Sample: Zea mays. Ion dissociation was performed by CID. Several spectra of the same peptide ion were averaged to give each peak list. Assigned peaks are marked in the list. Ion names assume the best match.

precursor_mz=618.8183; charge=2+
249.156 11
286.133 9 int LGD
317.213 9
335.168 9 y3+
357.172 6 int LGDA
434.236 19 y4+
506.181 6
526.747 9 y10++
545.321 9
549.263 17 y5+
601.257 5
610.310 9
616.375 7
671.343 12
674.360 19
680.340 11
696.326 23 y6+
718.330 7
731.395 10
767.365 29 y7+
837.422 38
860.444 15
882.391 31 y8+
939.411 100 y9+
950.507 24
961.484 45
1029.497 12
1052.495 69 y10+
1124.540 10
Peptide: AILGDAFDVGMK
ID confidence: 99%
Molecular formula: C55H89N13O17S
Calculated monoisotopic mass: 1235.6220 Da
Intensity explained: 56%
Cleavages seen: 8 of 11